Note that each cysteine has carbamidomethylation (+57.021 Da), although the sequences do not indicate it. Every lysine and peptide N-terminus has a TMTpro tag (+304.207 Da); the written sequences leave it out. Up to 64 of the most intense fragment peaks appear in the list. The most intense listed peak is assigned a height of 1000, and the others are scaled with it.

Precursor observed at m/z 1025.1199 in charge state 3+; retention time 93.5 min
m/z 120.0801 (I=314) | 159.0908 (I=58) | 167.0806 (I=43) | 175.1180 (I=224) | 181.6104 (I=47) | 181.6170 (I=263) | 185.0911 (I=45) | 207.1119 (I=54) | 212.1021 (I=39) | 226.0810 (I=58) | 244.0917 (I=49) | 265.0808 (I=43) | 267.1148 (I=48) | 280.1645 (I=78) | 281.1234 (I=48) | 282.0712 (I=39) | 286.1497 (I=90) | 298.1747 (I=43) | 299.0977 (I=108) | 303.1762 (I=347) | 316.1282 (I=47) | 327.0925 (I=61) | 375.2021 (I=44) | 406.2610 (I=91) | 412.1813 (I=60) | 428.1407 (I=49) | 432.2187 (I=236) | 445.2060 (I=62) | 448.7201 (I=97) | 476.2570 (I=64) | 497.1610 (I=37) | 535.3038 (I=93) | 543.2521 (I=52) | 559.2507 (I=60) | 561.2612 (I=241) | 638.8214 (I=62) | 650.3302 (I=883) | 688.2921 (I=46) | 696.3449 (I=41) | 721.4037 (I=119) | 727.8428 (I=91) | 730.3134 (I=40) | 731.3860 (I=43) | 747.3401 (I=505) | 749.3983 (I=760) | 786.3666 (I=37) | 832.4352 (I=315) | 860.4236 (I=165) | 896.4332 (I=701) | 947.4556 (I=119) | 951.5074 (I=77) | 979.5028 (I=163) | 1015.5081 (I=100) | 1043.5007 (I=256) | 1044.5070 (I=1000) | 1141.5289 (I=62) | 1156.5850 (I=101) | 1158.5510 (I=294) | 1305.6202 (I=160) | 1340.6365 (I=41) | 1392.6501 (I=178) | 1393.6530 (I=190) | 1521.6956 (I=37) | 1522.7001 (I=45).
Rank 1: TEDVM(ox)FIS(ph)DNESFNPSLWEEQR (very strong)
PTMs: oxidation on M5 and phosphorylation on S8
Calculated monoisotopic mass: 3072.3385 Da
Intensity explained: 85%
Cleavages seen: 19 of 21
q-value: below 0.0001
Protein: Erbin (ERBIN, Q96RT1)
Species: Homo sapiens
Marked peaks:
m/z 1044.5070: y8+
m/z 650.3302: b3+
m/z 749.3983: b4+
m/z 896.4332: b5+
m/z 747.3401: y5+
m/z 303.1762: y2+
m/z 832.4352: b5-CH4SO+
m/z 120.0801: imm(F)
m/z 1158.5510: y9+
m/z 1043.5007: b6+
m/z 561.2612: y4+
m/z 432.2187: y3+
m/z 175.1180: y1+
m/z 1393.6530: y11+ isotope
m/z 1392.6501: y11+
m/z 860.4236: y6+
m/z 979.5028: b6-CH4SO+
m/z 1305.6202: y10+
m/z 947.4556: y7+
m/z 721.4037: a4+
m/z 1156.5850: b7+
m/z 1015.5081: a6+
m/z 535.3038: b2+
m/z 406.2610: b1+
m/z 286.1497: y2-NH3+
m/z 280.1645: int. PSL-H2O
m/z 1141.5289: y9-NH3+
m/z 226.0810: int. NE-H2O
m/z 159.0908: imm(W)
m/z 543.2521: y4-H2O+
m/z 244.0917: int. NE
m/z 316.1282: int. WE
m/z 185.0911: int. PS
m/z 1522.7001: y12+ isotope
m/z 167.0806: int. PS-H2O
m/z 731.3860: b4-H2O+
m/z 298.1747: int. PSL
m/z 1340.6365: b9-H3PO4+
m/z 730.3134: y5-NH3+
m/z 212.1021: int. NP
m/z 1521.6956: y12+

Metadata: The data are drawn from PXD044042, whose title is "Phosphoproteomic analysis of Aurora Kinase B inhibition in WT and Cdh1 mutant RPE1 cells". Sample source (organism): Homo sapiens. Experimental condition: strain: RPE1; material: cells; tmt mix: wild type and Cdh1 mutant, barasertib and untreated. The protease here was trypsin. Acquired on Orbitrap Eclipse with HCD.